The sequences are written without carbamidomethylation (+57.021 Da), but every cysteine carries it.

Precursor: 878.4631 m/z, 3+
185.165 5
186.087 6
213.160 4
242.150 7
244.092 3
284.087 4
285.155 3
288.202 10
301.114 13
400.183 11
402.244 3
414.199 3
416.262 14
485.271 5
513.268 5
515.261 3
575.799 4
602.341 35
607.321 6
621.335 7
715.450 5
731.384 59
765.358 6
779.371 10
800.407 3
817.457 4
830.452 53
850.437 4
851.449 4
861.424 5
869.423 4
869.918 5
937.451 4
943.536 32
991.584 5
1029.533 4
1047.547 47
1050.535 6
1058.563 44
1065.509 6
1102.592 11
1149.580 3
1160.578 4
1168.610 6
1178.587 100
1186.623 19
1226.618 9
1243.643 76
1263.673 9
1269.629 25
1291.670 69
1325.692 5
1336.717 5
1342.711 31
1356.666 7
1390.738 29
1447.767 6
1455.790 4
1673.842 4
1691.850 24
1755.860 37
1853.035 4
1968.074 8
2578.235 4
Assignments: y2 at 288.202 | y3 at 416.262 | y4 at 602.341 | y5 at 731.384 | y6 at 830.452 | y7 at 943.536 | y8 at 1058.563 | y9 at 1186.623 | y10 at 1243.643 | y11 at 1342.711 | y12 at 1455.790 | b2 at 242.150 | b5 at 621.335 | b7 at 817.457 | b9 at 1047.547 | b10 at 1178.587 | b11 at 1291.670 | b12 at 1390.738 | b13 at 1447.767 | y9-H2O at 1168.610 | y10-NH3 at 1226.618 | y11-NH3 at 1325.692 | b9-H2O at 1029.533 | b10-H2O at 1160.578 | a11 at 1263.673 | internal IV-CO at 185.165 | internal GQ at 186.087 | internal IV at 213.160 | internal QD at 244.092 | internal VGQ at 285.155 | internal GQD at 301.114 | internal VGQD at 400.183 | internal GQDL at 414.199
Likeliest peptide: LQVE(+14.02)HPVTEMIVGQDLVEWQIR
Certainty: fair, 80%

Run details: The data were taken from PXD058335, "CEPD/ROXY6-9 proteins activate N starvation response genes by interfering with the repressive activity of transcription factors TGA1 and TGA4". The specimen is from Arabidopsis thaliana. Sample details: strain: Col-0; material: root; treatment: biotin 150 µM, 1 h; extract: streptavidin pull-down of biotinylated proteins. The proteins had been digested by trypsin. What were the spectra measured on? Q Exactive HF. These are deconvoluted peaks, so an ion of higher charge, the precursor included, can appear at its 1+ m/z.